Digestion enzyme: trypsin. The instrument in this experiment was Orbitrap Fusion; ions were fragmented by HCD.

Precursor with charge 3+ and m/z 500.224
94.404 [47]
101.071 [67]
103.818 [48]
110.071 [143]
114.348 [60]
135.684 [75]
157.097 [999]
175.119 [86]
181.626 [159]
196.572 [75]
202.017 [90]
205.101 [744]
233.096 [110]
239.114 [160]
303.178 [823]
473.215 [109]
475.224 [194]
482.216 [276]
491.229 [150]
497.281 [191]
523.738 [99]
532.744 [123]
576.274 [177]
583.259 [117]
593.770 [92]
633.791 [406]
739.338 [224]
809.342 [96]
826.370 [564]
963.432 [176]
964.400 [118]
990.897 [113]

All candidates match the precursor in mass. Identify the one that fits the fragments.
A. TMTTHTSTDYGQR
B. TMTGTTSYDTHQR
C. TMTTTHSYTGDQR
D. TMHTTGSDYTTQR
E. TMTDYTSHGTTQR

Selected: C, TMTTTHSYTGDQR. b and y ions matched in the spectrum: 8 for A, 5 for B, 12 for C, 4 for D and 5 for E.

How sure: 0.99
Marked peaks: y2 (303.18); a2 (205.10); y7 (826.37); y11^2+ (633.79); y8^2+ (482.22); y6 (739.34); y4 (475.22); y5 (576.27); y8 (963.43); int TH (239.11); immonium H (110.07); y9^2+ (532.74); y10^2+ (583.26); b2 (233.10); y8-18^2+ (473.22); y9-18^2+ (523.74); y7-17 (809.34); y1 (175.12); immonium Q (101.07)